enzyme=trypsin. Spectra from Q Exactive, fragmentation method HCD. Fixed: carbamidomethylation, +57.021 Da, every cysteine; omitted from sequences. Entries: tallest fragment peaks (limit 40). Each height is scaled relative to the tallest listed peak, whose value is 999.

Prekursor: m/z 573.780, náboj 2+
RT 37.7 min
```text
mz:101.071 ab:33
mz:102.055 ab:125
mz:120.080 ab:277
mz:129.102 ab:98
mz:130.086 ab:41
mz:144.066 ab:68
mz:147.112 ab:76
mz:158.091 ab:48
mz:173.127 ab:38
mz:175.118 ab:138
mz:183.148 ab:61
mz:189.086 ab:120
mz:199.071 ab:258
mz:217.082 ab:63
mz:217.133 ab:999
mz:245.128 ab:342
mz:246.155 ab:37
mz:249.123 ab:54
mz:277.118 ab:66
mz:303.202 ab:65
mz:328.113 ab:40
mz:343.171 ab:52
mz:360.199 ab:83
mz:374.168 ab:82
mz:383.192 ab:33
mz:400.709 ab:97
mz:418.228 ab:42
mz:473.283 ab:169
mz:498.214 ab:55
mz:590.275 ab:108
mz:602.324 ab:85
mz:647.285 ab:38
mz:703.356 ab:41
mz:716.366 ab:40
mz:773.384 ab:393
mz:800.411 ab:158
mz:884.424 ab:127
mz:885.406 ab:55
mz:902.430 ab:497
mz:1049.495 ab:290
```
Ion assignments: 102.06 E immonium; 120.08 F immonium; 158.09 y1-NH3; 175.12 y1; 217.13 a2; 245.13 b2; 246.16 y2; 249.12 int FE-CO; 277.12 int FE; 343.17 y3-NH3; 360.20 y3; 374.17 b3; 473.28 y4; 602.32 y5; 716.37 y6; 773.38 y7; 884.42 y8-H2O; 885.41 y8-NH3; 902.43 y8; 1049.50 y9
Top candidate: PFEGNEINAR (high)
Modified residues: none | Elemental formula: C49H75N15O17 | Bonds covered: 9 of 9 | Observed mass: 1145.545 Da | Residues the ladder does not order: none